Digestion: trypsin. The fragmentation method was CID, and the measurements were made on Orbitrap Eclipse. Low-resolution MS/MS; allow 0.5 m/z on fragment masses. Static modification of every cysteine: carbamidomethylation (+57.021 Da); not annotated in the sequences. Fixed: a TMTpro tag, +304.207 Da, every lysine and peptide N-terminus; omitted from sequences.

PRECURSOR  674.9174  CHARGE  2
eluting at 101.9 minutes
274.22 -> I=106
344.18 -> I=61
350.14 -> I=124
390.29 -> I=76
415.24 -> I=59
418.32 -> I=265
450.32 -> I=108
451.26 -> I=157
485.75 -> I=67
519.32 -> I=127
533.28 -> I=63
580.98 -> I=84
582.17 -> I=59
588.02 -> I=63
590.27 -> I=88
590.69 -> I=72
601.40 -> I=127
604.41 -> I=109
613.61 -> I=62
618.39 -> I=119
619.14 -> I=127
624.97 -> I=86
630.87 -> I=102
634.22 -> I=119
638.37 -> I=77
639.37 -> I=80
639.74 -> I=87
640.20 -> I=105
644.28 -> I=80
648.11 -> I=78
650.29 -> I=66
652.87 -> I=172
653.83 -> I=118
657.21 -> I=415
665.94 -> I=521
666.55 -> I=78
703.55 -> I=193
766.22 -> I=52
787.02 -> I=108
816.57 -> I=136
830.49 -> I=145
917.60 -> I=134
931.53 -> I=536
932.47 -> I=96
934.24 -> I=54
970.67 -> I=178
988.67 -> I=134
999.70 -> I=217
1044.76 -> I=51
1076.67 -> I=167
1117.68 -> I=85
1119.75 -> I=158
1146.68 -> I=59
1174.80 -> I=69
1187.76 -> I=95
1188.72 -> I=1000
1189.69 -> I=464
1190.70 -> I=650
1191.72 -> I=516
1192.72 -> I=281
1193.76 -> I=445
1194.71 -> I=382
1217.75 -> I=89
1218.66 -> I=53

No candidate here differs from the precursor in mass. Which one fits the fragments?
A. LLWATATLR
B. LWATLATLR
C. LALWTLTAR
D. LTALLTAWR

LTALLTAWR, listed as D.

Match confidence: high, 99%
Ion assignments: 533.28: y4; 830.49: y7; 931.53: y8; 418.32: b1; 519.32: b2; 590.27: b3; 703.55: b4; 816.57: b5; 917.60: b6; 988.67: b7; 1174.80: b8; 344.18: y2-NH3; 415.24: y3-NH3; 970.67: b7-H2O; 390.29: a1; 1146.68: a8; 665.94: precursor-H2O++; 932.47: y8 isotope